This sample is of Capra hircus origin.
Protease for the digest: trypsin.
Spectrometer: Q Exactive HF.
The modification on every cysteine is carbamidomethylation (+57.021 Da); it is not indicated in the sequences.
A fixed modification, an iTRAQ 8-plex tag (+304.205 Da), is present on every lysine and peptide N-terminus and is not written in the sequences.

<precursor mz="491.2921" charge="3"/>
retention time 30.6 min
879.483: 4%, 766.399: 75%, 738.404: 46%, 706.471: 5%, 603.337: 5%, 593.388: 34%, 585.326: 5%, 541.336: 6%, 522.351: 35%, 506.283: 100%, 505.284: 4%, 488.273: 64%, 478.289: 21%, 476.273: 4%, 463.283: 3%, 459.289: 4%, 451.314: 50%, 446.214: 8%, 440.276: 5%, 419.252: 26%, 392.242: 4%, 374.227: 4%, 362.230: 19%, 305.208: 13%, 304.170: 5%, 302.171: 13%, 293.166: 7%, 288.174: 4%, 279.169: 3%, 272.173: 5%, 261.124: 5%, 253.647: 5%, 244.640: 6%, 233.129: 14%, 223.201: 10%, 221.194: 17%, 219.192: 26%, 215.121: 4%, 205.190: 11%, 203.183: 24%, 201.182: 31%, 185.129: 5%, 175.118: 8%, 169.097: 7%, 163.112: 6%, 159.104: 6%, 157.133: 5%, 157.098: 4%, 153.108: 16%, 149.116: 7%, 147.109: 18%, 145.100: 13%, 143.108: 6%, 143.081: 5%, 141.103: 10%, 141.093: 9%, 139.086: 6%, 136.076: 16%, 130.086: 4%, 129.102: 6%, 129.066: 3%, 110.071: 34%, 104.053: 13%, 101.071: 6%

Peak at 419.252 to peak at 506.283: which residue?
Spacing 87.031 -> serine (S), residue mass 87.032.

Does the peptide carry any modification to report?
No, none.

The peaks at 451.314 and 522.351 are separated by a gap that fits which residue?
The match is alanine (A): gap 71.037, residue mass 71.037.

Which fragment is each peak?
136.076: immonium Y, 143.081: AA internal, 157.133: IA-CO internal, 185.129: IA internal, 305.208: cleaved tag, 362.230: b1, 419.252: b2, 451.314: y1, 478.289: a3, 488.273: b3-H2O, 506.283: b3, 522.351: y2, 585.326: b4-H2O, 593.388: y3, 603.337: b4, 706.471: y4, 738.404: a5, 766.399: b5, 879.483: b6

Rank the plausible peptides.
GGSPYIAAK (confident)